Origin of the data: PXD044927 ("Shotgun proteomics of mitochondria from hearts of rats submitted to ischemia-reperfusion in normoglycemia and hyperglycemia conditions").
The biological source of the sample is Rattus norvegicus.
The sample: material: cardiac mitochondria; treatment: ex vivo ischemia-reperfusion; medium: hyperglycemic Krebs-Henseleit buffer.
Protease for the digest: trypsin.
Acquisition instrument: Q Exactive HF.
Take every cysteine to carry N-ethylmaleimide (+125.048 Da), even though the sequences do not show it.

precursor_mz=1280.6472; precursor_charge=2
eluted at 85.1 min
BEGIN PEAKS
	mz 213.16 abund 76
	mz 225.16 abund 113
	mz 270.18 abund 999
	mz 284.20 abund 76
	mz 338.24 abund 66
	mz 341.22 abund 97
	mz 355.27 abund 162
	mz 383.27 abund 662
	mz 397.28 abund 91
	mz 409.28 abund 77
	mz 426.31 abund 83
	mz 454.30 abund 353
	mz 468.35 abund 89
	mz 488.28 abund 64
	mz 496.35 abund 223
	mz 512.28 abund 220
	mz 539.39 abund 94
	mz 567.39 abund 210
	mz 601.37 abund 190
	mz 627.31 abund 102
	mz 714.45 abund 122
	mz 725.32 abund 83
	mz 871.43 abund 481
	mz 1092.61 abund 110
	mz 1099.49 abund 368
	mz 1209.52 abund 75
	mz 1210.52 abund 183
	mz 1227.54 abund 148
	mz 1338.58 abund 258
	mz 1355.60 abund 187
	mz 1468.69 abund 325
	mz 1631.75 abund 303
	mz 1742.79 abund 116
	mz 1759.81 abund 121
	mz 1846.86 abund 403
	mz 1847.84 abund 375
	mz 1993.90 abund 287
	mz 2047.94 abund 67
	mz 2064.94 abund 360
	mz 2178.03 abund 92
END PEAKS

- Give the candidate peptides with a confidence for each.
  GLVLIAFSQYLQQCPFDEHVK
Estimated confidence: high, 99%

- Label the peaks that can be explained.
  - 270.18: b3
- 383.27: b4
- 871.43: y7
- 1846.86: y14
- 1099.49: y8
- 2064.94: y16
- 1468.69: y11
- 1631.75: y12
- 1993.90: y15
- 1338.58: y10-NH3
- 496.35: b5
- 512.28: y4
- 567.39: b6
- 1355.60: y10
- 1210.52: y9-NH3
- 355.27: a4
- 1227.54: y9
- 714.45: b7
- 1759.81: y13
- 1742.79: y13-NH3
- 1092.61: b10
- 627.31: y5
- 539.39: a6
- 397.28: internal VLIA
- 468.35: a5
- 725.32: internal PFDEHV
- 213.16: internal LV
- 2047.94: y16-NH3

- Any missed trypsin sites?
  Missed cleavages: none.

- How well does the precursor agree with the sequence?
  The calculated m/z comes out at 1280.6489, for an error of -1.3 ppm.

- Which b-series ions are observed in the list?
  b3, b4, b5, b6, b7 and b10.

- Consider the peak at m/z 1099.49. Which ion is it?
  The ion observed at m/z 1099.49 is y8. It represents the last 8 residues (CPFDEHVK), charge 1+.